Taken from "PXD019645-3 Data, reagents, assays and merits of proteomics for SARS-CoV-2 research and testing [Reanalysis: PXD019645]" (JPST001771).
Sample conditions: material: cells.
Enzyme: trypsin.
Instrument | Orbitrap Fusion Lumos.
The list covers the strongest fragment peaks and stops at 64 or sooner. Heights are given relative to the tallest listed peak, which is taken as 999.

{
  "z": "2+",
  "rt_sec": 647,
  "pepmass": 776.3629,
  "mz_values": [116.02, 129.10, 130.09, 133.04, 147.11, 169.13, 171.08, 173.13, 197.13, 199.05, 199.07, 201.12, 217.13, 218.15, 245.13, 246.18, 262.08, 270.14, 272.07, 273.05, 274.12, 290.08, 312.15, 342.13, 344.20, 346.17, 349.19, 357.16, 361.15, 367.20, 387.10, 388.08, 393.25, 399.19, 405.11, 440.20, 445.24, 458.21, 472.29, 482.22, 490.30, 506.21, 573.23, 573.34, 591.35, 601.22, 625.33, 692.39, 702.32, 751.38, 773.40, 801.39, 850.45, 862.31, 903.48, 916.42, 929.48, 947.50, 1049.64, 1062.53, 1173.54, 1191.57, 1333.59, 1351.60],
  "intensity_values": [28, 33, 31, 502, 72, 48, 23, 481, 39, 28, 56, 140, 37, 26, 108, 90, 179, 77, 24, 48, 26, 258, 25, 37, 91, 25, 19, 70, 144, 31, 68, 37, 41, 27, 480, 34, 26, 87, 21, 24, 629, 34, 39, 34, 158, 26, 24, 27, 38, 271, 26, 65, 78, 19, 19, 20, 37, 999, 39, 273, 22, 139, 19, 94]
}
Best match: SLC(cam)EDPVC(cam)TPFVK [confident, 99%]
Modifications: carbamidomethylation on C3 and carbamidomethylation on C8 | Theoretical neutral mass: 1550.7109 Da | Precursor error: +0.2 ppm | Bond coverage: 11 of 12 | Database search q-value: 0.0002 | Precursor neutral mass: 1550.711 Da | Order not shown by the fragments: S1-L2
Ions assigned: 147.11 [y1], 246.18 [y2], 393.25 [y3], 490.30 [y4], 591.35 [y5], 751.38 [y6], 850.45 [y7], 947.50 [y8], 1062.53 [y9], 1191.57 [y10], 1351.60 [y11], 201.12 [b2], 361.15 [b3], 129.10 [y1-H2O], 130.09 [y1-NH3], 472.29 [y4-H2O], 573.34 [y5-H2O], 929.48 [y8-H2O], 1333.59 [y11-H2O], 173.13 [a2], 169.13 [int(PV-CO)], 197.13 [int(PV)], 217.13 [int(PF-CO)], 245.13 [int(PF)], 262.08 [int(C(cam)T)], 272.07 [int(C(cam)E-H2O)], 274.12 [int(LC(cam))], 290.08 [int(C(cam)E)], 312.15 [int(DPV)], 344.20 [int(PFV)], 346.17 [int(TPF)], 357.16 [int(PVC(cam))], 387.10 [int(C(cam)ED-H2O)], 405.11 [int(C(cam)ED)], 445.24 [int(TPFV)], 458.21 [int(PVC(cam)T)], 506.21 [int(C(cam)TPF)], 702.32 [int(PVC(cam)TPF)], 133.04 [imm C(cam)]